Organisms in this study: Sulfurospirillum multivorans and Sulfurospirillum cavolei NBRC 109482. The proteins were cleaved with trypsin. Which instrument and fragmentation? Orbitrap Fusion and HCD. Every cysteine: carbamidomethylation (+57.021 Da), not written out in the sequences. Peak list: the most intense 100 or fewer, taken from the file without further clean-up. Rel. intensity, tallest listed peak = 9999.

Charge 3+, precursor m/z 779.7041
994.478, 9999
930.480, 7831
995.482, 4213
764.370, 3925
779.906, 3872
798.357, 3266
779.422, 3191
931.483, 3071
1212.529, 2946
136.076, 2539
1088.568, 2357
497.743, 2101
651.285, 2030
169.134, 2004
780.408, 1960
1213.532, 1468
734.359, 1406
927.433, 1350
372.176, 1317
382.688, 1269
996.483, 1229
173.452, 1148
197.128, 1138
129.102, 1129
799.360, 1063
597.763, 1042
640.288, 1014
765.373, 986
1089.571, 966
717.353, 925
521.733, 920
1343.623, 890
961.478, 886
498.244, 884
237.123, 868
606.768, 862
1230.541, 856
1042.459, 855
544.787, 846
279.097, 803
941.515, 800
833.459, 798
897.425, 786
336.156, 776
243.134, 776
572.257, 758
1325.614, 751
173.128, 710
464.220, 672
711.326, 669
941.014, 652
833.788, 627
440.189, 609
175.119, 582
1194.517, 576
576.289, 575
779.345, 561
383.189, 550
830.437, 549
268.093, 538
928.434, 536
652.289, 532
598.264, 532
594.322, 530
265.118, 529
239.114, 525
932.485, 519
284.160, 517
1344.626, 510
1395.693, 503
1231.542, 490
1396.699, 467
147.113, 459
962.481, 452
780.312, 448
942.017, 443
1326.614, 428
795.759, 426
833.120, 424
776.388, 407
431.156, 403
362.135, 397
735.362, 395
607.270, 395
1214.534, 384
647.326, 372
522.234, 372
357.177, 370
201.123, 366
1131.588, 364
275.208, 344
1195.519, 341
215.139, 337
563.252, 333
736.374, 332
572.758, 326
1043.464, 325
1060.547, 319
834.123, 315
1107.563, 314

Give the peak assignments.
[(175.119, "y1"), (640.288, "y6"), (711.326, "y7"), (798.357, "y8"), (897.425, "y9"), (994.478, "y10"), (497.743, "y10 2+"), (1107.563, "y11"), (239.114, "b2"), (440.189, "b5"), (651.285, "b7"), (764.370, "b8"), (382.688, "b8 2+"), (927.433, "b9"), (464.220, "b9 2+"), (1042.459, "b10"), (521.733, "b10 2+"), (572.257, "b11 2+"), (1230.541, "b12"), (1343.623, "b13"), (576.289, "y6-CH4SO"), (647.326, "y7-CH4SO"), (734.359, "y8-CH4SO"), (930.480, "y10-CH4SO"), (563.252, "b11-H2O 2+"), (1212.529, "b12-H2O"), (606.768, "b12-H2O 2+"), (1325.614, "b13-H2O"), (736.374, "a8"), (169.134, "int(PV-CO)"), (173.128, "int(SI-CO)"), (197.128, "int(PV)"), (201.123, "int(SI)"), (279.097, "int(YD)"), (284.160, "int(PVS)"), (136.076, "immonium Y"), (383.189, "b8 2+ iso1"), (498.244, "y10 2+ iso1"), (522.234, "b10 2+ iso1"), (572.758, "b11 2+ iso1"), (607.270, "b12-H2O 2+ iso1"), (652.289, "b7 iso1"), (735.362, "y8-CH4SO iso1"), (765.373, "b8 iso1"), (799.360, "y8 iso1"), (928.434, "b9 iso1"), (931.483, "y10-CH4SO iso1"), (932.485, "y10-CH4SO iso2"), (995.482, "y10 iso1"), (996.483, "y10 iso2"), (1043.464, "b10 iso1"), (1213.532, "b12-H2O iso1"), (1214.534, "b12-H2O iso2"), (1231.542, "b12 iso1"), (1326.614, "b13-H2O iso1"), (1344.626, "b13 iso1")]

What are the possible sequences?
THGGSPNLYDTSIPVSAGGM[Oxidation]GFR, probability 99%

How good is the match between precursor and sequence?
Referenced to the computed m/z of 779.7025, the error is +2.1 ppm.

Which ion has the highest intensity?
m/z 994.478: y10, the last 10 residues (PVSAGGMGFR), charge 1+.

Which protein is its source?
Formate dehydrogenase, subunit alpha FdhA (fdhA2, A0AA86E0M0, Sulfurospirillum multivorans), residues 654 to 676.

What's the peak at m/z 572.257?
The peak at m/z 572.257 comes from b11 2+, that is, the first 11 residues (THGGSPNLYDT), charge 2+.